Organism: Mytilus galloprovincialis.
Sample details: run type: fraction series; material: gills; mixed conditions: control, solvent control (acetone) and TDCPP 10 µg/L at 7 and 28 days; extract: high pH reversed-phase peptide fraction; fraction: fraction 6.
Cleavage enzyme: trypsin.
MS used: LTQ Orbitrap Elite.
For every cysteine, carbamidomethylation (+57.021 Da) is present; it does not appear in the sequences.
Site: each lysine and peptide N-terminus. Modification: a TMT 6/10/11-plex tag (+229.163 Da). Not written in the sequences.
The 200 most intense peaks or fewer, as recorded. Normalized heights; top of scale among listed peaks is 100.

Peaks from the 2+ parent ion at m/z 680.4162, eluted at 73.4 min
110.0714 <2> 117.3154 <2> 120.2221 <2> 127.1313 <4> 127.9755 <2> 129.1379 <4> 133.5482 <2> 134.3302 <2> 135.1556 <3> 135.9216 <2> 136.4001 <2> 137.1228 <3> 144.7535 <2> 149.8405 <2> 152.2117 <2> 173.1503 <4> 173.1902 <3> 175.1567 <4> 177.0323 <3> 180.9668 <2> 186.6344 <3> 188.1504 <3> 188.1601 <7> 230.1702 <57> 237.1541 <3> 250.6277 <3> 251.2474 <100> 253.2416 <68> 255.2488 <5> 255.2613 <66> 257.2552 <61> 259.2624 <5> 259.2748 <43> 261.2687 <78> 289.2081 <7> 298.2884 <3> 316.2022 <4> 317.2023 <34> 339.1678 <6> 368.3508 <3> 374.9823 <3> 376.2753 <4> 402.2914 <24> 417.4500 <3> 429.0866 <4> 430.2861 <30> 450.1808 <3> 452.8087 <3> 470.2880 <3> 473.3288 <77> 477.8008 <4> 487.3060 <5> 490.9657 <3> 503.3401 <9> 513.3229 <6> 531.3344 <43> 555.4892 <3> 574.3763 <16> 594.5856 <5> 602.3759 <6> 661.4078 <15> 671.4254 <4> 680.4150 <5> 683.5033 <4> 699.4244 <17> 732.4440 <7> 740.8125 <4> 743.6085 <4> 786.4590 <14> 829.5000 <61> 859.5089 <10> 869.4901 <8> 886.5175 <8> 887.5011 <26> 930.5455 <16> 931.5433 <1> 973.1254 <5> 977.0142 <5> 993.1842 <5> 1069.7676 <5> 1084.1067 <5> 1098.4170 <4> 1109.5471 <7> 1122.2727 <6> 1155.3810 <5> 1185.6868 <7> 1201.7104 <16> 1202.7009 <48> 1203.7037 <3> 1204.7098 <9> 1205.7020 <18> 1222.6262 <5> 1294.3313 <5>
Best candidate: SITPASTPK
How sure: secure
Mass error: +0.2 ppm
Bonds covered: 8 of 8
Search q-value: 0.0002
Precursor neutral mass: 1358.818 Da
Interpreted peaks: tag reporter (127.1313), tag reporter (129.1379), intact tag (230.1702), a1 (289.2081), b1 (317.2023), y1 (376.2753), a2 (402.2914), b2 (430.2861), y2 (473.3288), a3 (503.3401), b3-H2O (513.3229), b3 (531.3344), y3 (574.3763), y4 (661.4078), a5 (671.4254), precursor++ (680.4150), b5 (699.4244), y5 (732.4440), b6 (786.4590), y6 (829.5000), a7 (859.5089), b7-H2O (869.4901), b7 (887.5011), y7 (930.5455), y7 13C (931.5433)